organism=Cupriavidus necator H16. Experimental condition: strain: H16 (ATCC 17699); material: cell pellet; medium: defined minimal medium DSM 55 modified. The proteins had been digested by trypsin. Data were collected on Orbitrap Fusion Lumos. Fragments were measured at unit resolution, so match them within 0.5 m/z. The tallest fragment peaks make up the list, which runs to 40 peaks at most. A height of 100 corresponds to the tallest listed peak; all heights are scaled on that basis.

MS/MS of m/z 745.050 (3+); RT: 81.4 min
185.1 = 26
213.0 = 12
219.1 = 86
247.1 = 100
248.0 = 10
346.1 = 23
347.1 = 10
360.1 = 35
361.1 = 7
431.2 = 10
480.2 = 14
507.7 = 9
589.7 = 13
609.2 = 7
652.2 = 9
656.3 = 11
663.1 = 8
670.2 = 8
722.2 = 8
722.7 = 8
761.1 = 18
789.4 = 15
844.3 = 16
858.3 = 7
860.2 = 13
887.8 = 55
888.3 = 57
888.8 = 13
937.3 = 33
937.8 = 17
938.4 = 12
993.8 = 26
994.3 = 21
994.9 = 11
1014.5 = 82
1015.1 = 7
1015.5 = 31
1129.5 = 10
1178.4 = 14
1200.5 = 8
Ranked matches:
* FVLVSEDDQADPKTGSVVAQK - near certain
Elemental formula: C97H157N25O35
Theoretical neutral mass: 2232.1274 Da
Matched intensity: 61%
Backbone bonds with an ion: 10 of 20
Protein: ABC-type transporter, periplasmic component: HAAT family (H16_A3630, Q0K5N4)
Residues: 76-96
Organism: Cupriavidus necator
Measured neutral mass: 2232.128 Da
Residues the ladder does not order: F1-V2, E6-D7, D8-Q9, P12-K13, T14-V18, A19-K21
Ions assigned: 219.1 a2 | 247.1 b2 | 346.1 y3 | 360.1 b3 | 361.1 b3 iso1 | 431.2 a4 | 507.7 y10++ | 663.1 y19+++ | 670.2 y7-H2O | 722.2 y14++ | 789.4 y8 | 844.3 y16++ | 888.3 y17++ | 937.3 y18++ | 993.8 y19++ | 1014.5 y10 | 1129.5 y11 | 1200.5 y12